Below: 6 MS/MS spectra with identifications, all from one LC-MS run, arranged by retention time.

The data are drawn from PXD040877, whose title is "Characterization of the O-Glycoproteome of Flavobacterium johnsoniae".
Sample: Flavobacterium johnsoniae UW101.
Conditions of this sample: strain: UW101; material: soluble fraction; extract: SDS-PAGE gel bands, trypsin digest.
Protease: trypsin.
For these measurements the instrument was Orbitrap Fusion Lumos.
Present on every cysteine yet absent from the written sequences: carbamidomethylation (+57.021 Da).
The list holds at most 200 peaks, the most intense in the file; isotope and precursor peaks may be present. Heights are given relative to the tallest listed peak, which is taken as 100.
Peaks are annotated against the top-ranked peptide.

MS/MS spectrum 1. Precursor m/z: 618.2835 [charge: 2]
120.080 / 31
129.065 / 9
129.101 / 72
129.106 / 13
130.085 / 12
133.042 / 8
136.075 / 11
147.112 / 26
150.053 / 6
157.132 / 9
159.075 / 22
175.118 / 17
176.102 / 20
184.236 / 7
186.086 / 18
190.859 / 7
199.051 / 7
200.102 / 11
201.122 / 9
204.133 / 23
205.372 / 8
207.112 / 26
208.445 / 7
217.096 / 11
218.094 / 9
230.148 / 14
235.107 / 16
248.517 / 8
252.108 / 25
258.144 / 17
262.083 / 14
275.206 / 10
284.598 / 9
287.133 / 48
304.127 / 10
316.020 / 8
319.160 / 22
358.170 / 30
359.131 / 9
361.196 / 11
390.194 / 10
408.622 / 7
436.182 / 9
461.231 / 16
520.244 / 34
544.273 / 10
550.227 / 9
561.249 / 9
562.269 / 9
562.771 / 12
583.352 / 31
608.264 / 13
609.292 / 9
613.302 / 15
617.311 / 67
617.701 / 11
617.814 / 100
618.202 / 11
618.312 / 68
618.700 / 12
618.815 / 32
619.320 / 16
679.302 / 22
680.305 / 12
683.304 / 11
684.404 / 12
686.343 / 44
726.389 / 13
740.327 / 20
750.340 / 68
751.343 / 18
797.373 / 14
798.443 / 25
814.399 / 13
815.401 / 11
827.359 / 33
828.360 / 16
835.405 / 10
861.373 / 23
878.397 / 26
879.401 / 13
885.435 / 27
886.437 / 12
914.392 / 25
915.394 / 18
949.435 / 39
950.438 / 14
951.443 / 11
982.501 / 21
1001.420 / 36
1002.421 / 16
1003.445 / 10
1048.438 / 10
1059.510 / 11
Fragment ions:
m/z 147.112: y1 +K
m/z 204.133: y2 +G
m/z 319.160: y3 +D
m/z 390.194: y4 +A
m/z 461.231: y5 +A
m/z 608.264: y6 +M[+15.9949]
m/z 679.302: y7 +A
m/z 750.340: y8 +A
m/z 878.397: y9 +Q
m/z 949.435: y10 +A
m/z 159.075: b2 +TG
m/z 287.133: b3 +Q
m/z 358.170: b4 +A
m/z 129.101: y1-18
m/z 130.085: y1-17
m/z 544.273: y6-64
m/z 686.343: y8-64
m/z 814.399: y9-64
m/z 861.373: y9-17
m/z 885.435: y10-64
m/z 680.305: y7 isotope
m/z 751.343: y8 isotope
m/z 815.401: y9-64 isotope
m/z 879.401: y9 isotope
m/z 886.437: y10-64 isotope
m/z 950.438: y10 isotope
m/z 951.443: y10 2nd isotope
Putative peptide: TGQAQAAM[+15.9949]AADGK
Certainty: very strong, 99%
Not ruled out: nothing close
PTMs: oxidation on M8; Formula: C48H82N16O20S; Bond coverage: 11 of 12; Residues whose order the peaks leave open: T1-G2
Likely interfering peptide: FSSSSGYGGGSSR (2+, m/z 618.26): y1 175.118, b2 235.107, y6 520.244, y7 683.304, y8 740.327, y9 827.359, y10 914.392, y11 1001.420

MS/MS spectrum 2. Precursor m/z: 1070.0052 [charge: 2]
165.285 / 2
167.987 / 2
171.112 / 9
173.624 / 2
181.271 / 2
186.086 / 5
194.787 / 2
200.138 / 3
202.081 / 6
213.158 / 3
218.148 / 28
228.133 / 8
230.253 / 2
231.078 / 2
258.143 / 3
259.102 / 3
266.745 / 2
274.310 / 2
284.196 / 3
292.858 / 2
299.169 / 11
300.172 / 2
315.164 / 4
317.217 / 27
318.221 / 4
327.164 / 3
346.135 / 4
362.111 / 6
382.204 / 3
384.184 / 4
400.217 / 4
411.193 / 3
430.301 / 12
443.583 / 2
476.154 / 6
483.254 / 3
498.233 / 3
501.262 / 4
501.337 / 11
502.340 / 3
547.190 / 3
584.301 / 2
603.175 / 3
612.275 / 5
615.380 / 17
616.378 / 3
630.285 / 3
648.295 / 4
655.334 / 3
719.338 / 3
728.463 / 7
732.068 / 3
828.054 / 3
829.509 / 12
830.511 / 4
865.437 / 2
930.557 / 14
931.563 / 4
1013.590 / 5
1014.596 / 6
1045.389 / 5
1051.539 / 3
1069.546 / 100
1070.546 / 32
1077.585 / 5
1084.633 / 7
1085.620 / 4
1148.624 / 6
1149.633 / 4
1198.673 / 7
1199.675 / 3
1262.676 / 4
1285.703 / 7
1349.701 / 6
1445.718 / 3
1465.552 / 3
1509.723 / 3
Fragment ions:
m/z 218.148: y2 +AK
m/z 317.217: y3 +V
m/z 430.301: y4 +I
m/z 501.337: y5 +A
m/z 615.380: y6 +N
m/z 728.463: y7 +L
m/z 829.509: y8 +T
m/z 930.557: y9 +T
m/z 1077.585: y10 +M[+15.9949]
m/z 1148.624: y11 +A
m/z 1262.676: y12 +N
m/z 1349.701: y13 +S
m/z 1509.723: y14 +C
m/z 171.112: b2 +AV
m/z 228.133: b3 +G
m/z 315.164: b4 +S
m/z 630.285: b7 +NSN
m/z 1013.590: y10-64
m/z 1084.633: y11-64
m/z 1198.673: y12-64
m/z 1285.703: y13-64
m/z 411.193: b5-18
m/z 498.233: b6-18
m/z 612.275: b7-18
m/z 1045.389: b11-17
m/z 200.138: a3
m/z 186.086: internal-NA
m/z 202.081: internal-SN
m/z 213.158: internal-IV
m/z 259.102: internal-GSN
m/z 284.196: internal-AIV
m/z 299.169: internal-LNA
m/z 346.135: internal-GSNS
m/z 362.111: internal-SNC
m/z 400.217: internal-TLNA
m/z 476.154: internal-NSNC
m/z 300.172: internal-LNA isotope
m/z 318.221: y3 isotope
m/z 502.340: y5 isotope
m/z 616.378: y6 isotope
m/z 830.511: y8 isotope
m/z 931.563: y9 isotope
m/z 1149.633: y11 isotope
m/z 1199.675: y12-64 isotope
Putative peptide: AVGSNSNCSNAM[+15.9949]TTLNAIVAK
Certainty: very strong, 99%
Not ruled out: nothing close
PTMs: oxidation on M12; Formula: C85H147N27O33S2; Bond coverage: 16 of 20; Residues whose order the peaks leave open: A1-V2, N5-N7, A20-K21

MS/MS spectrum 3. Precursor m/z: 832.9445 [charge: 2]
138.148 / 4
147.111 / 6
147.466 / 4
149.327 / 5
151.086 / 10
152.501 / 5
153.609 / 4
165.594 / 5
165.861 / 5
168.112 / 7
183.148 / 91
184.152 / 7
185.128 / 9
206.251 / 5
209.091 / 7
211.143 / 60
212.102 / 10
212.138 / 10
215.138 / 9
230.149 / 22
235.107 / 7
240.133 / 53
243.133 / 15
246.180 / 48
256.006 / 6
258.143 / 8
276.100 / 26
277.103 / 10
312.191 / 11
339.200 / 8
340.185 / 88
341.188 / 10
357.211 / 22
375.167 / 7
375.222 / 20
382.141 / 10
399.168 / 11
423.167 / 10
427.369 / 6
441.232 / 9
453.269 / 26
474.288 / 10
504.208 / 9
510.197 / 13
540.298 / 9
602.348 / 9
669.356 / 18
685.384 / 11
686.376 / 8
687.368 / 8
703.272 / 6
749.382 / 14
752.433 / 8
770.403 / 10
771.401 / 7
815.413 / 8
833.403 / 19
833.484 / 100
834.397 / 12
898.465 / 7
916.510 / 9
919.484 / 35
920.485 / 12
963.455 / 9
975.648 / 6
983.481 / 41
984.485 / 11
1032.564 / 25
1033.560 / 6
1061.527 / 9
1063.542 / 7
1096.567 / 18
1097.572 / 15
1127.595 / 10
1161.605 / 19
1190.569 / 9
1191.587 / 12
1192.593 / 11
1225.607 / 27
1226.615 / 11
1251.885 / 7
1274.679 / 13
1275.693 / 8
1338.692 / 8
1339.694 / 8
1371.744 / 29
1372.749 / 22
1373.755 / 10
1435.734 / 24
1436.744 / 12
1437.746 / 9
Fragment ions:
m/z 246.180: y2 +KV
m/z 375.222: y3 +E
m/z 474.288: y4 +V
m/z 602.348: y5 +Q
m/z 749.382: y6 +M[+15.9949]
m/z 983.481: y8 +SF
m/z 1096.567: y9 +L
m/z 1225.607: y10 +E
m/z 1338.692: y11 +L
m/z 1435.734: y12 +P
m/z 230.149: b2 +KT
m/z 916.510: b8
m/z 1063.542: b9 +M[+15.9949]
m/z 357.211: y3-18
m/z 685.384: y6-64
m/z 919.484: y8-64
m/z 1032.564: y9-64
m/z 1161.605: y10-64
m/z 1371.744: y12-64
m/z 212.138: b2-18
m/z 312.191: internal-TPL
m/z 340.185: internal-PLE
m/z 375.167: internal-M[+15.9949]QV
m/z 382.141: internal-SFM[+15.9949]
m/z 423.167: internal-FM[+15.9949]Q
m/z 441.232: internal-TPLE
m/z 453.269: internal-PLEL
m/z 504.208: internal-M[+15.9949]QVE
m/z 510.197: internal-SFM[+15.9949]Q
m/z 540.298: internal-PLELS
m/z 687.368: internal-PLELSF
m/z 341.188: internal-PLE isotope
m/z 920.485: y8-64 isotope
m/z 984.485: y8 isotope
m/z 1033.560: y9-64 isotope
m/z 1097.572: y9 isotope
m/z 1226.615: y10 isotope
m/z 1339.694: y11 isotope
m/z 1372.749: y12-64 isotope
m/z 1373.755: y12-64 2nd isotope
m/z 1436.744: y12 isotope
m/z 1437.746: y12 2nd isotope
Putative peptide: KTPLELSFM[+15.9949]QVEKV
Certainty: very strong, 99%
Not ruled out: nothing close
PTMs: oxidation on M9; Formula: C75H125N17O23S; Bond coverage: 10 of 13; Residues whose order the peaks leave open: K1-T2, S7-F8, K13-V14

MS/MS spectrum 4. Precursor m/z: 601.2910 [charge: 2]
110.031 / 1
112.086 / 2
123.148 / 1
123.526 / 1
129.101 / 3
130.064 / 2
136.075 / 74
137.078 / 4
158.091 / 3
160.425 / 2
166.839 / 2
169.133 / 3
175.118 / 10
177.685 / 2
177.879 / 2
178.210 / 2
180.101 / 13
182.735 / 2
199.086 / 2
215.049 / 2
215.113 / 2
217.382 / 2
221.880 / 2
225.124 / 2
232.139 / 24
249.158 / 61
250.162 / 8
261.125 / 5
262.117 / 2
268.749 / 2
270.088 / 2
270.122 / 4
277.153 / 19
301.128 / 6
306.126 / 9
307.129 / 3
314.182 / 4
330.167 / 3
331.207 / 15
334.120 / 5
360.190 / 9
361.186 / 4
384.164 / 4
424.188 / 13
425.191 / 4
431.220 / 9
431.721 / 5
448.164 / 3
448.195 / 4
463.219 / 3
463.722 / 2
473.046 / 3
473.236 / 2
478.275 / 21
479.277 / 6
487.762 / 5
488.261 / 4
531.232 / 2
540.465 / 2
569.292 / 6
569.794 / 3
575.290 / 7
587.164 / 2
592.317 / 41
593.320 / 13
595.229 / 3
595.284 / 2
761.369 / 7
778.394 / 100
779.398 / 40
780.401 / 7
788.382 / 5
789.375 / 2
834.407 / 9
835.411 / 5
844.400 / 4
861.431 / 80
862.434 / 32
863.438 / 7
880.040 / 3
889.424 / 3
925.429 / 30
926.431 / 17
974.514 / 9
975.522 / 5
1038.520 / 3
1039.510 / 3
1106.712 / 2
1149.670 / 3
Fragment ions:
m/z 175.118: y1 +R
m/z 232.139: y2 +G
m/z 331.207: y3 +V
m/z 478.275: y4 +F
m/z 592.317: y5 +N
m/z 778.394: y6 +W
m/z 925.429: y7 +M[+15.9949]
m/z 463.219: y7^2+
m/z 1038.520: y8 +L
m/z 277.153: b2 +YL
m/z 424.188: b3 +M[+15.9949]
m/z 158.091: y1-17
m/z 215.113: y2-17
m/z 314.182: y3-17
m/z 575.290: y5-17
m/z 761.369: y6-17
m/z 861.431: y7-64
m/z 431.220: y7-64^2+
m/z 974.514: y8-64
m/z 360.190: b3-64
m/z 249.158: a2
m/z 569.292: parent-64^2+
m/z 261.125: internal-LM[+15.9949]
m/z 262.117: internal-NF
m/z 301.128: internal-WN
m/z 306.126: internal-M[+15.9949]W-28
m/z 334.120: internal-M[+15.9949]W
m/z 361.186: internal-NFV
m/z 448.164: internal-M[+15.9949]WN
m/z 448.195: internal-WNF
m/z 595.229: internal-M[+15.9949]WNF
m/z 112.086: imm. R-17
m/z 136.075: imm. Y
m/z 137.078: imm. Y isotope
m/z 250.162: a2 isotope
m/z 307.129: internal-M[+15.9949]W-28 isotope
m/z 425.191: b3 isotope
m/z 431.721: y7-64^2+ isotope
m/z 463.722: y7^2+ isotope
m/z 479.277: y4 isotope
m/z 569.794: parent-64^2+ isotope
m/z 593.320: y5 isotope
m/z 779.398: y6 isotope
m/z 780.401: y6 2nd isotope
m/z 862.434: y7-64 isotope
m/z 863.438: y7-64 2nd isotope
m/z 926.431: y7 isotope
m/z 975.522: y8-64 isotope
Putative peptide: YLM[+15.9949]WNFVGR
Certainty: very strong, 99%
Not ruled out: nothing close
PTMs: oxidation on M3; Formula: C57H80N14O13S; Bond coverage: 8 of 8; Residues whose order the peaks leave open: none

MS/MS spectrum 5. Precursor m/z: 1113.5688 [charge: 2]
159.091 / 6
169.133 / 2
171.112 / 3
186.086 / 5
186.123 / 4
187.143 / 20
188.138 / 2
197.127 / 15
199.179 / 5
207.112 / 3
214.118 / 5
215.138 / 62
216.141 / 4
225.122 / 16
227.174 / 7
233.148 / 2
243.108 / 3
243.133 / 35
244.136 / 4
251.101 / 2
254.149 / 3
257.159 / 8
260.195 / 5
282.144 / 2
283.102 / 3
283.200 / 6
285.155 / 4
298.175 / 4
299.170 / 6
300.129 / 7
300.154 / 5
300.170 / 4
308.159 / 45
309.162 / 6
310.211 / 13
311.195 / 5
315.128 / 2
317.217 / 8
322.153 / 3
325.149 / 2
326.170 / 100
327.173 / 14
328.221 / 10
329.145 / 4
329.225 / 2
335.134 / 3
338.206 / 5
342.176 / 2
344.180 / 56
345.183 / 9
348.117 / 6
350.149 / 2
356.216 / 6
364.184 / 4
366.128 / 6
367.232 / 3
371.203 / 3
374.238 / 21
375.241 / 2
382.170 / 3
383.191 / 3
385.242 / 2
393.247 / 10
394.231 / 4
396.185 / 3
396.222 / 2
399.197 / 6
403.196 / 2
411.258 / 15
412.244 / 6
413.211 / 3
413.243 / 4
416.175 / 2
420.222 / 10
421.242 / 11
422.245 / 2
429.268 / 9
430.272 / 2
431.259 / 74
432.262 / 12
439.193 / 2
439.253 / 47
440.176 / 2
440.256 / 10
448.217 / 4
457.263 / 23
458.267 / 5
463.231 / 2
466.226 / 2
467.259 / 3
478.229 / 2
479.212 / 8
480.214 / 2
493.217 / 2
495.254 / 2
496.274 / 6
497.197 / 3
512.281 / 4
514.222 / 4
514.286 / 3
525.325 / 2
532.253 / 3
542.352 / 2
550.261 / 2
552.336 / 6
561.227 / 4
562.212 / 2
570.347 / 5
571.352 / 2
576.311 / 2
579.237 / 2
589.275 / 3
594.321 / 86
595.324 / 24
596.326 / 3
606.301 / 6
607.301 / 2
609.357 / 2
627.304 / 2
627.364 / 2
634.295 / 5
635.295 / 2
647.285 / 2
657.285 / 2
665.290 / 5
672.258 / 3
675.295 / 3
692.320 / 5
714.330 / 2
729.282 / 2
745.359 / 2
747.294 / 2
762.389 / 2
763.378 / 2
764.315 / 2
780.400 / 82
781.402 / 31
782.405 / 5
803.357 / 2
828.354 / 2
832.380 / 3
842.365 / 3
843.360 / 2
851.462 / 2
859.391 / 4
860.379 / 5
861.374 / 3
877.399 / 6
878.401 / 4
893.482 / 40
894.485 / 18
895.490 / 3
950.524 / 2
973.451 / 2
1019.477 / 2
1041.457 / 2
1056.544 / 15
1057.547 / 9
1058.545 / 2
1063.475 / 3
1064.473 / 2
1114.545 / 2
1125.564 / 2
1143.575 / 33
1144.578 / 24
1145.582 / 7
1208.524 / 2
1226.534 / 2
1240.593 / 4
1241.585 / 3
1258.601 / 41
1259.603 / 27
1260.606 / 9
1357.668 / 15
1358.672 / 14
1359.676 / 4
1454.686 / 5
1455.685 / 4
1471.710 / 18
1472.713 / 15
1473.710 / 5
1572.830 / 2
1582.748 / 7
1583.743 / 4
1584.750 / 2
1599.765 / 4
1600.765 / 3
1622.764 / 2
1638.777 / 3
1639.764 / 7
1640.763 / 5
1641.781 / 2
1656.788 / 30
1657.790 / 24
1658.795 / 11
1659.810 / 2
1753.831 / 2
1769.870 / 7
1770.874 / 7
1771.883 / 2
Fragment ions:
m/z 260.195: y2 +LK
m/z 317.217: y3 +G
m/z 374.238: y4 +G
m/z 431.259: y5 +G
m/z 594.321: y6 +Y
m/z 780.400: y7 +W
m/z 893.482: y8 +L
m/z 1056.544: y9 +Y
m/z 1143.575: y10 +S
m/z 1258.601: y11 +D
m/z 1357.668: y12 +V
m/z 1471.710: y13 +N
m/z 1599.765: y14 +Q
m/z 1656.788: y15 +G
m/z 1769.870: y16 +L
m/z 243.133: b2 +EI
m/z 344.180: b3 +T
m/z 457.263: b4 +L
m/z 570.347: b5 +L
m/z 627.364: b6 +G
m/z 763.378: y7-17
m/z 1125.564: y10-18
m/z 1240.593: y11-18
m/z 1454.686: y13-17
m/z 1582.748: y14-17
m/z 1638.777: y15-18
m/z 1639.764: y15-17
m/z 225.122: b2-18
m/z 326.170: b3-18
m/z 439.253: b4-18
m/z 552.336: b5-18
m/z 609.357: b6-18
m/z 851.462: b8-18
m/z 950.524: b9-18
m/z 215.138: a2
m/z 429.268: a4
m/z 542.352: a5
m/z 171.112: internal-LG
m/z 186.086: internal-GQ
m/z 186.123: internal-NV-28
m/z 199.179: internal-LL-28
m/z 214.118: internal-NV
m/z 227.174: internal-LL
m/z 243.108: internal-QN
m/z 251.101: internal-SY
m/z 285.155: internal-GGGL
m/z 299.170: internal-LGQ
m/z 300.129: internal-GQN
m/z 300.170: internal-LW
m/z 310.211: internal-ITL-18
m/z 322.153: internal-WY-28
m/z 328.221: internal-ITL
m/z 329.145: internal-NVD
m/z 335.134: internal-YGGG
m/z 342.176: internal-QNV
m/z 348.117: internal-DSY-18
m/z 350.149: internal-WY
m/z 364.184: internal-SYL
m/z 366.128: internal-DSY
m/z 385.242: internal-TLLG
m/z 399.197: internal-GQNV
m/z 413.211: internal-LGQN
m/z 416.175: internal-NVDS
m/z 463.231: internal-YLW
m/z 479.212: internal-DSYL
m/z 550.261: internal-SYLW
m/z 159.091: imm. W
m/z 216.141: a2 isotope
m/z 244.136: b2 isotope
m/z 327.173: b3-18 isotope
m/z 329.225: internal-ITL isotope
m/z 345.183: b3 isotope
m/z 375.241: y4 isotope
m/z 430.272: a4 isotope
m/z 432.262: y5 isotope
m/z 440.256: b4-18 isotope
m/z 458.267: b4 isotope
m/z 480.214: internal-DSYL isotope
m/z 571.352: b5 isotope
m/z 595.324: y6 isotope
m/z 596.326: y6 2nd isotope
m/z 781.402: y7 isotope
m/z 782.405: y7 2nd isotope
m/z 894.485: y8 isotope
m/z 895.490: y8 2nd isotope
m/z 1057.547: y9 isotope
m/z 1058.545: y9 2nd isotope
m/z 1144.578: y10 isotope
m/z 1145.582: y10 2nd isotope
m/z 1259.603: y11 isotope
m/z 1260.606: y11 2nd isotope
m/z 1358.672: y12 isotope
m/z 1359.676: y12 2nd isotope
m/z 1455.685: y13-17 isotope
m/z 1472.713: y13 isotope
m/z 1473.710: y13 2nd isotope
m/z 1583.743: y14-17 isotope
m/z 1584.750: y14-17 2nd isotope
m/z 1600.765: y14 isotope
m/z 1640.763: y15-17 isotope
m/z 1657.790: y15 isotope
m/z 1658.795: y15 2nd isotope
m/z 1659.810: y15 3rd isotope
m/z 1770.874: y16 isotope
m/z 1771.883: y16 2nd isotope
Putative peptide: EITLLGQNVDSYLWYGGGLK
Certainty: very strong, 99%
Not ruled out: nothing close
PTMs: none; Formula: C103H156N24O31; Bond coverage: 17 of 19; Residues whose order the peaks leave open: E1-I2, L19-K20

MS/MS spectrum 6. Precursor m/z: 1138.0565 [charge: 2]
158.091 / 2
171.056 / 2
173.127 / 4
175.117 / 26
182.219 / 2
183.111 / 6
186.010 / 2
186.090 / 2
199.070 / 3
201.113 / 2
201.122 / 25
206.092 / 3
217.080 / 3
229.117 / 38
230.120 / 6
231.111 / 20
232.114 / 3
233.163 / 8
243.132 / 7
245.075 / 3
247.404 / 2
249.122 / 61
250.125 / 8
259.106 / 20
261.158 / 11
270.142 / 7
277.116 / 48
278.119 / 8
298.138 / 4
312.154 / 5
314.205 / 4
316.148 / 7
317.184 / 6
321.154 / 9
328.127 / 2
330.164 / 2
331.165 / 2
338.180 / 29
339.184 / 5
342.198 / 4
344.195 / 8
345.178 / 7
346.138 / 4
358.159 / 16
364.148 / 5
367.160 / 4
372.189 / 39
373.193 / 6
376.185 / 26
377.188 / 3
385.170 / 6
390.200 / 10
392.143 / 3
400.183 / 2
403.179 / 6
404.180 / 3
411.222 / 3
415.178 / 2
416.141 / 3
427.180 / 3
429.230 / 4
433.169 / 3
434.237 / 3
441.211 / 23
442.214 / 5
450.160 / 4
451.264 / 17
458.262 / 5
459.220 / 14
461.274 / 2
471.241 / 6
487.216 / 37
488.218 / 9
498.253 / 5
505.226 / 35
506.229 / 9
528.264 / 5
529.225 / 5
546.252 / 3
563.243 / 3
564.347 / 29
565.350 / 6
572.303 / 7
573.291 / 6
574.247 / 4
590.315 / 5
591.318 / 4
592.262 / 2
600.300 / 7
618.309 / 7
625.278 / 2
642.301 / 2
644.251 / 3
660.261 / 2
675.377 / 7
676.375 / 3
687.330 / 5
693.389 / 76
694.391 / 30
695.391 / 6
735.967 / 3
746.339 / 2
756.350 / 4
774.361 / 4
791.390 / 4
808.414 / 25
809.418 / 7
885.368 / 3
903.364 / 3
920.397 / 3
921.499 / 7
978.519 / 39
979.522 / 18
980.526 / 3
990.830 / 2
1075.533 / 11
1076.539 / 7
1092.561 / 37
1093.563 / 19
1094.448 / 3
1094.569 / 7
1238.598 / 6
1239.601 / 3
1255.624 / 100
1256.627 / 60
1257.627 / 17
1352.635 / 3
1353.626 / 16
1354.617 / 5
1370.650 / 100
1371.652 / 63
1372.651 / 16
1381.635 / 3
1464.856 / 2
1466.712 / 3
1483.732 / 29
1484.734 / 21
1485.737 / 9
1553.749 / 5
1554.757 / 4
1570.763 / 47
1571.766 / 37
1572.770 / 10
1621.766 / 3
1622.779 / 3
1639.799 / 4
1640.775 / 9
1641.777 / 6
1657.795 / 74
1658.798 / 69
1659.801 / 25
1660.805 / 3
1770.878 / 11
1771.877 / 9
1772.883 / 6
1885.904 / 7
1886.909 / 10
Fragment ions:
m/z 175.117: y1 +R
m/z 338.180: y2 +Y
m/z 451.264: y3 +I
m/z 564.347: y4 +L
m/z 693.389: y5 +E
m/z 808.414: y6 +D
m/z 921.499: y7 +L
m/z 978.519: y8 +G
m/z 1092.561: y9 +N
m/z 1255.624: y10 +Y
m/z 1370.650: y11 +D
m/z 1483.732: y12 +I
m/z 1570.763: y13 +S
m/z 1657.795: y14 +S
m/z 1770.878: y15 +I
m/z 1885.904: y16 +D
m/z 277.116: b2 +EF
m/z 390.200: b3 +L
m/z 505.226: b4 +D
m/z 618.309: b5 +I
m/z 158.091: y1-17
m/z 321.154: y2-17
m/z 434.237: y3-17
m/z 675.377: y5-18
m/z 791.390: y6-17
m/z 1075.533: y9-17
m/z 1238.598: y10-17
m/z 1352.635: y11-18
m/z 1353.626: y11-17
m/z 1466.712: y12-17
m/z 1553.749: y13-17
m/z 1639.799: y14-18
m/z 1640.775: y14-17
m/z 259.106: b2-18
m/z 372.189: b3-18
m/z 487.216: b4-18
m/z 600.300: b5-18
m/z 687.330: b6-18
m/z 774.361: b7-18
m/z 249.122: a2
m/z 590.315: a5
m/z 173.127: internal-IS-28
m/z 183.111: internal-IS-18
m/z 201.122: internal-IS
m/z 217.080: internal-DE-28
m/z 229.117: internal-LD
m/z 233.163: internal-FL-28
m/z 243.132: internal-EL
m/z 245.075: internal-DE
m/z 261.158: internal-FL
m/z 298.138: internal-DIS-18
m/z 316.148: internal-DIS
m/z 342.198: internal-LDI
m/z 358.159: internal-LDE
m/z 376.185: internal-FLD
m/z 400.183: internal-NGLD
m/z 403.179: internal-DISS
m/z 415.178: internal-GLDE
m/z 429.230: internal-LDIS
m/z 450.160: internal-DYNG
m/z 471.241: internal-LDEL
m/z 230.120: internal-LD isotope
m/z 250.125: a2 isotope
m/z 278.119: b2 isotope
m/z 339.184: y2 isotope
m/z 373.193: b3-18 isotope
m/z 377.188: internal-FLD isotope
m/z 404.180: internal-DISS isotope
m/z 488.218: b4-18 isotope
m/z 506.229: b4 isotope
m/z 565.350: y4 isotope
m/z 591.318: a5 isotope
m/z 676.375: y5-18 isotope
m/z 694.391: y5 isotope
m/z 695.391: y5 2nd isotope
m/z 809.418: y6 isotope
m/z 979.522: y8 isotope
m/z 980.526: y8 2nd isotope
m/z 1076.539: y9-17 isotope
m/z 1093.563: y9 isotope
m/z 1094.569: y9 2nd isotope
m/z 1239.601: y10-17 isotope
m/z 1256.627: y10 isotope
m/z 1257.627: y10 2nd isotope
m/z 1371.652: y11 isotope
m/z 1372.651: y11 2nd isotope
m/z 1484.734: y12 isotope
m/z 1485.737: y12 2nd isotope
m/z 1554.757: y13-17 isotope
m/z 1571.766: y13 isotope
m/z 1572.770: y13 2nd isotope
m/z 1641.777: y14-17 isotope
m/z 1658.798: y14 isotope
m/z 1659.801: y14 2nd isotope
m/z 1660.805: y14 3rd isotope
m/z 1771.877: y15 isotope
m/z 1772.883: y15 2nd isotope
m/z 1886.909: y16 isotope
Putative peptide: EFLDISSIDYNGLDELIYR
Certainty: very strong, 99%
Not ruled out: nothing close
PTMs: none; Formula: C103H155N23O35; Bond coverage: 17 of 18; Residues whose order the peaks leave open: E1-F2